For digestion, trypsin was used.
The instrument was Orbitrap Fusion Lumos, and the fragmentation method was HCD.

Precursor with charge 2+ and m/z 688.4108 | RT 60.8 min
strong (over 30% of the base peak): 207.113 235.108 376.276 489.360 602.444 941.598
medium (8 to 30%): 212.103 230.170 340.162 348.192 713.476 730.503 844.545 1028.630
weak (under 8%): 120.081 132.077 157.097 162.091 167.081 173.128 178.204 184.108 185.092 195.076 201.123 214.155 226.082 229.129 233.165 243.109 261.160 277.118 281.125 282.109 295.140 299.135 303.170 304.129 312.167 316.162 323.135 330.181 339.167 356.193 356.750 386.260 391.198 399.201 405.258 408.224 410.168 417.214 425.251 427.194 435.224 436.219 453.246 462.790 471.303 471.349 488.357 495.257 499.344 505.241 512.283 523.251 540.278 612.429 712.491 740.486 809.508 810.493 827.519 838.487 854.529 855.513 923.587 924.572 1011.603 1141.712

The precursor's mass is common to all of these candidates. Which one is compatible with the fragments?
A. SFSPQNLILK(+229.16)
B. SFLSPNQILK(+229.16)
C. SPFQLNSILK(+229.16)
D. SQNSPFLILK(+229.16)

The peptide is SFLSPNQILK(+229.16) (B).

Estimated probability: 99%
Fragment matches:
mz,ion
376.276,y1
489.360,y2
602.444,y3
730.503,y4
844.545,y5
941.598,y6
471.303,y6++
1028.630,y7
1141.712,y8
235.108,b2
348.192,b3
435.224,b4
471.349,y2-H2O
712.491,y4-H2O
713.476,y4-NH3
827.519,y5-NH3
924.572,y6-NH3
462.790,y6-NH3++
1011.603,y7-NH3
330.181,b3-H2O
417.214,b4-H2O
207.113,a2
157.097,internal SP-CO
167.081,internal SP-H2O
173.128,internal LS-CO
184.108,internal PN-CO
185.092,internal SP
201.123,internal LS
212.103,internal PN
233.165,internal FL-CO
243.109,internal NQ
261.160,internal FL
281.125,internal SPN-H2O
299.135,internal SPN
340.162,internal PNQ
356.193,internal NQI
427.194,internal SPNQ
453.246,internal PNQI
120.081,immonium F
230.170,tag ion